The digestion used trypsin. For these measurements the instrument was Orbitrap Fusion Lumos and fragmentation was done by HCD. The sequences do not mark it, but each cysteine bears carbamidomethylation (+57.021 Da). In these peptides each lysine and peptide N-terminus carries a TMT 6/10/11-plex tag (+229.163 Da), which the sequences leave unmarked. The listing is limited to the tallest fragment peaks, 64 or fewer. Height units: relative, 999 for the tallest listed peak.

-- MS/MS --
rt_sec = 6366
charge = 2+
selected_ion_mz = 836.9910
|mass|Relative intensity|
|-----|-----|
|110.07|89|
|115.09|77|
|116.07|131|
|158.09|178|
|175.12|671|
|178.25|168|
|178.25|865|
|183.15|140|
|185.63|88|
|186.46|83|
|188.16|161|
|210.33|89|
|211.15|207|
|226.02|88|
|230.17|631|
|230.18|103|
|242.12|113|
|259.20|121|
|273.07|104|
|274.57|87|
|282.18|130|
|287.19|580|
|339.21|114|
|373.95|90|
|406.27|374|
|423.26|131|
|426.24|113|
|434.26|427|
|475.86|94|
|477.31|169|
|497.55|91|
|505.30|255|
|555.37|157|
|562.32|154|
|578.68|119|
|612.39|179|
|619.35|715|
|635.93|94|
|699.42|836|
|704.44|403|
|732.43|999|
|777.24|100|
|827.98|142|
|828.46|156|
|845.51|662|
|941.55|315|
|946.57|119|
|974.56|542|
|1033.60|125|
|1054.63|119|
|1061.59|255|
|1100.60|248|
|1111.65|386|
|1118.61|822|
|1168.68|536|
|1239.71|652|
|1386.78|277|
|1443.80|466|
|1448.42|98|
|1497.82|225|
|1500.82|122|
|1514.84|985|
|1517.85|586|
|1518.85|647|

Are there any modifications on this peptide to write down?
No reportable modification.

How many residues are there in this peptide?
The peptide has 15 residues.

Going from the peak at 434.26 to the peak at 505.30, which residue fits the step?
The residue mass of alanine (A) is 71.04, which matches the gap of 71.04.

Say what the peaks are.
b6 = 732.43, y7 = 699.42, b10 = 1118.61, b5 = 619.35, y1 = 175.12, b7 = 845.51, y13 = 1239.71, tag ion = 230.17, b1 = 287.19, b8 = 974.56, y12 = 1168.68, b2 = 434.26, a6 = 704.44, y11 = 1111.65, a2 = 406.27, y9 = 941.55, y14 = 1386.78, b9 = 1061.59, b3 = 505.30, b10-H2O = 1100.60, int. PL = 211.15, y6 = 612.39, y1-NH3 = 158.09, a3 = 477.31, y5 = 555.37, y8 = 828.46, b4 = 562.32, parent-H2O(2+) = 827.98, int. PL-CO = 183.15, int. PLA = 282.18, a9 = 1033.60, a1 = 259.20, y10 = 1054.63, a8 = 946.57, int. GPLA = 339.21, int. SGP = 242.12

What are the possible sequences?
GFAGGLLESGPLAVR
Confidence in the match: high, 99%

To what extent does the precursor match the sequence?
theoretical_mz=836.9828; error=+9.8 ppm.

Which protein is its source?
Methyl-accepting chemotaxis sensory transducer (Dhaf_4636, B8FXN6), residues 157 to 171.

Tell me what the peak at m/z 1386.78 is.
The m/z 1386.78 peak is y14, meaning the last 14 residues (FAGGLLESGPLAVR), charge 1+.

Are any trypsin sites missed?
There are none.